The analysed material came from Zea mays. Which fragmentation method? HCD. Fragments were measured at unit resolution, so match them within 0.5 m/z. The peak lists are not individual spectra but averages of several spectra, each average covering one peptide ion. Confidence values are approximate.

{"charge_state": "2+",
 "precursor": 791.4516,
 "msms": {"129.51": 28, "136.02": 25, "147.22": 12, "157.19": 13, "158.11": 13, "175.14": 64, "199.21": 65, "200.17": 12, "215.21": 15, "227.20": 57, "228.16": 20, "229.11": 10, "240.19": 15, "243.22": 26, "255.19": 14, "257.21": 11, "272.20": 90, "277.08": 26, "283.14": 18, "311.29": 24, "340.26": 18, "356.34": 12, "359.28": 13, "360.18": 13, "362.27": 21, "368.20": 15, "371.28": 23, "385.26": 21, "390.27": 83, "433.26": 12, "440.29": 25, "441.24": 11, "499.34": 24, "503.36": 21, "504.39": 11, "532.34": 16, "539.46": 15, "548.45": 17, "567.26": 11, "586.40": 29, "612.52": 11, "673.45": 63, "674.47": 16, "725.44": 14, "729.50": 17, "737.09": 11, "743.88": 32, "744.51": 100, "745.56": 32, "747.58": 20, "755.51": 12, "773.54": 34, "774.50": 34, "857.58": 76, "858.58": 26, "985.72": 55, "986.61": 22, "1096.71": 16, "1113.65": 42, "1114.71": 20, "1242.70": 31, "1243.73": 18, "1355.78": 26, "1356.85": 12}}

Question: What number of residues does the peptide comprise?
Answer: A total of 14 residues.

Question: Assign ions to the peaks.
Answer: y1-H2O at 157.19, y1-NH3 at 158.11, y1 at 175.14, a2 at 199.21, b2 at 227.20, y2-NH3 at 255.19, y2 at 272.20, b3 at 340.26, y3 at 371.28, y4 at 499.34, y5 at 586.40, y6 at 673.45, y6 13C at 674.47, b6 at 725.44, y7 at 744.51, y7 13C at 745.56, y8 at 857.58, y8 13C at 858.58, y9 at 985.72, y9 13C at 986.61, y10 at 1113.65, y10 13C at 1114.71, y11 at 1242.70, y11 13C at 1243.73, y12 at 1355.78, y12 13C at 1356.85

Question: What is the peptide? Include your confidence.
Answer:
1. LILEQQLASSQVPR - 99%